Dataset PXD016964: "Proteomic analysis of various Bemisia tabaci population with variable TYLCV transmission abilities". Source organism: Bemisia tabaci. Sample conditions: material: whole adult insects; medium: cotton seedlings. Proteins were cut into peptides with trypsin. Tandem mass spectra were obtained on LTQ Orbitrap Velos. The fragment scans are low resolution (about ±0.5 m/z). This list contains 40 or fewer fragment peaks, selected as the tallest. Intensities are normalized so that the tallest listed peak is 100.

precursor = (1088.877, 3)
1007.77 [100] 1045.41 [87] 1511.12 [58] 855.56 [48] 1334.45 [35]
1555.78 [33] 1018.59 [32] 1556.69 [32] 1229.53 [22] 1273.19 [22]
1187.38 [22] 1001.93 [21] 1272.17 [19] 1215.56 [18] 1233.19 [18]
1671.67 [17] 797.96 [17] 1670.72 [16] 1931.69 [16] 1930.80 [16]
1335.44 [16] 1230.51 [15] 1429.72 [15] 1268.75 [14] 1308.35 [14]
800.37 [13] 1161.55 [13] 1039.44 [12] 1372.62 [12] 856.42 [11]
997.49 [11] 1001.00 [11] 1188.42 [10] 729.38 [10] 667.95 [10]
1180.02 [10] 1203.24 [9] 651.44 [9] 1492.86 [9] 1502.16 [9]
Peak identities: y11 (1229.53), y15 (1555.78), y16 (1670.72), y18 (1930.80), b7 (800.37), b12 (1187.38), b13 (1334.45), b13++ (667.95), b15++ (797.96), b16++ (855.56), b20++ (1018.59), b23++ (1180.02), b24++ (1215.56), b25++ (1272.17), b27++ (1372.62), b29++ (1511.12), b29-NH3++ or b29-H2O++ (1502.16), b12 iso1 (1188.42), y11 iso1 (1230.51), b13 iso1 (1335.44), y15 iso1 (1556.69), y16 iso1 (1671.67), y18 iso1 (1931.69)
Best match: YSHLDIAGSAGDFPYDPTGAPILALAENYLL (90%)
Modified residues: none
Elemental formula: C151H222N34O47
Theoretical neutral mass: 3263.6027 Da
Share of listed intensity explained: 56%
From protein: Cytosol aminopeptidase domain-containing protein (BEMITA_LOCUS14348, A0A9P0FB38)
Location: 499-529
Observed mass: 3263.609 Da
Residues whose order the peaks leave open: Y1-A7, G8-D12, P14-Y15, P17-A20, P21-L23, A26-E27, N28-Y29